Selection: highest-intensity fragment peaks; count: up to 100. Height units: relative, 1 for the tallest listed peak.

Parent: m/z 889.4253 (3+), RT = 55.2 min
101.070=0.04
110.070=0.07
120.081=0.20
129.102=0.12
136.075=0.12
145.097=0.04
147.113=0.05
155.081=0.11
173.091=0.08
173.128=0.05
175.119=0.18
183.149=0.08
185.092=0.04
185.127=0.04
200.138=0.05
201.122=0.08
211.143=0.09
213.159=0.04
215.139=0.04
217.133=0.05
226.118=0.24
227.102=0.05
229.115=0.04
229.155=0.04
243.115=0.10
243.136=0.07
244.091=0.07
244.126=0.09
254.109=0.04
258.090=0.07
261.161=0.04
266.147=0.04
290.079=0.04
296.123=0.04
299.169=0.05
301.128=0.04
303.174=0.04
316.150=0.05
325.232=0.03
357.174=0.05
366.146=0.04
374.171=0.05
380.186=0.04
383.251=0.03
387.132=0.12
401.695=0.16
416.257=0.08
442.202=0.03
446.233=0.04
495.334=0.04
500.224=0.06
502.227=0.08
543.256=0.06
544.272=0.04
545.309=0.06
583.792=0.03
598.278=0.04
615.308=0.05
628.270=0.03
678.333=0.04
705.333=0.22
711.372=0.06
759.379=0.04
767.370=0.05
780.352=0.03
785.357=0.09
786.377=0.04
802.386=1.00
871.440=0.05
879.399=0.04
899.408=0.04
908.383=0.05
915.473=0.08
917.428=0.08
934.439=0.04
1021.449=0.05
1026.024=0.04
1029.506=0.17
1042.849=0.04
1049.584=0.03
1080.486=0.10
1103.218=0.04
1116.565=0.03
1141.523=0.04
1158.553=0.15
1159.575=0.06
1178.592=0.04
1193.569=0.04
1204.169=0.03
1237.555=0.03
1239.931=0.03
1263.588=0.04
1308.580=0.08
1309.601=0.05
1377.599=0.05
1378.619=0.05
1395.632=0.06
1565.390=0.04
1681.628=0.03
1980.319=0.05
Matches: {"ATAMYLEHYLDSIENLPC[Carbamidomethyl]ELQR": "almost certain"}
Formula: C116H180N30O38S2; Calculated mass: 2665.2516 Da; Error: +0.9 ppm; Share of listed intensity explained: 62%; Bonds covered: 17 of 21; Order taken from the database: A1-T2, M4-E7
Peak annotations:
101.070 imm Q
110.070 imm H
136.075 imm Y
145.097 a2
155.081 b2-18
173.091 b2
173.128 int SI-28
175.119 y1
183.149 int LP-28
201.122 int SI
211.143 int LP
226.118 b3-18
229.115 int LD
244.091 int EN
244.126 b3
258.090 int PC[Carbamidomethyl]
290.079 int C[Carbamidomethyl]E
301.128 int HY
303.174 y2
316.150 int LDS
357.174 int IEN
366.146 int AMY
387.132 int PC[Carbamidomethyl]E
401.695 y6(2+)
416.257 y3
543.256 int YLEH
545.309 y4
628.270 int PC[Carbamidomethyl]ELQ
705.333 y5
780.352 b7
785.357 y6-17
802.386 y6
899.408 b8-18
915.473 y7
917.428 b8
1029.506 y8
1080.486 b9
1141.523 y9-17
1158.553 y9
1193.569 b10
1237.555 b21-18(2+)
1308.580 b11
1377.599 b12-18
1395.632 b12

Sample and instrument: Sample details: run type: standard. Fragmentation = HCD. Origin: chemical peptide synthesis.